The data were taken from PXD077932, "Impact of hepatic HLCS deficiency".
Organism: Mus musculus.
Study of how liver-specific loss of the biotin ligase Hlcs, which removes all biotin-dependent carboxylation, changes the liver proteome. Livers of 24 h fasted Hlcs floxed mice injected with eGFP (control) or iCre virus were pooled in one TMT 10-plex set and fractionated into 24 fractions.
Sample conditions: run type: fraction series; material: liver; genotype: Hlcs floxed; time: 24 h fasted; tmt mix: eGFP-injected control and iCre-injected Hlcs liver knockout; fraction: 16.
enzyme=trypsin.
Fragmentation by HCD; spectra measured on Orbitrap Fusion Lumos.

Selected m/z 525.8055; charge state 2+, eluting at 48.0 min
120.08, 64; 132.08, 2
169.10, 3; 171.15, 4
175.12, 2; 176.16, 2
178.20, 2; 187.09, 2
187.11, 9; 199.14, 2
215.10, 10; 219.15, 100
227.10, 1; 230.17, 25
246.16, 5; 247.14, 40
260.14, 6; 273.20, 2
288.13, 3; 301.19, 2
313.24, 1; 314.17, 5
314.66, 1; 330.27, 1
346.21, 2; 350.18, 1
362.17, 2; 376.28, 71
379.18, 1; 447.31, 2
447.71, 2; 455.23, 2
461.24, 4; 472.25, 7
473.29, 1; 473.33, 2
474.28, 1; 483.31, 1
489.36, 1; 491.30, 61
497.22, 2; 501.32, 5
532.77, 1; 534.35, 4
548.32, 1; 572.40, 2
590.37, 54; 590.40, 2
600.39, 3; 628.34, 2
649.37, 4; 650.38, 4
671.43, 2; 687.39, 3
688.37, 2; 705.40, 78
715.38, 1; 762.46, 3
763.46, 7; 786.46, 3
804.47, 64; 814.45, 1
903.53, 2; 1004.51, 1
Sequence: FVVDVDK(+229.16)
How sure: confident
Other contenders: nothing close
Protein: 26S proteasome regulatory subunit 8 (Psmc5, P62196)
Residues: 95-101
Species: Mus musculus
Measured neutral mass: 1049.596 Da
Order taken from the database: none
What each peak is:
120.08, 64 imm F; 132.08, 2 ?
169.10, 3 ?; 171.15, 4 internal-VV-CO
175.12, 2 ?; 176.16, 2 ?
178.20, 2 ?; 187.09, 2 ?
187.11, 9 internal-VD-CO; 199.14, 2 internal-VV
215.10, 10 internal-VD; 219.15, 100 a2+
227.10, 1 ?; 230.17, 25 intact tag
246.16, 5 ?; 247.14, 40 b2+
260.14, 6 ?; 273.20, 2 ?
288.13, 3 ?; 301.19, 2 ?
313.24, 1 ?; 314.17, 5 internal-VVD
314.66, 1 ?; 330.27, 1 ?
346.21, 2 b3+; 350.18, 1 ?
362.17, 2 ?; 376.28, 71 y1+
379.18, 1 ?; 447.31, 2 ?
447.71, 2 ?; 455.23, 2 ?
461.24, 4 b4+; 472.25, 7 ?
473.29, 1 y2-H2O+; 473.33, 2 ?
474.28, 1 y2-NH3+; 483.31, 1 ?
489.36, 1 ?; 491.30, 61 y2+
497.22, 2 ?; 501.32, 5 ?
532.77, 1 ?; 534.35, 4 ?
548.32, 1 ?; 572.40, 2 ?
590.37, 54 y3+; 590.40, 2 ?
600.39, 3 ?; 628.34, 2 ?
649.37, 4 ?; 650.38, 4 ?
671.43, 2 ?; 687.39, 3 y4-H2O+
688.37, 2 y4-NH3+; 705.40, 78 y4+
715.38, 1 ?; 762.46, 3 ?
763.46, 7 ?; 786.46, 3 y5-H2O+
804.47, 64 y5+; 814.45, 1 ?
903.53, 2 y6+; 1004.51, 1 ?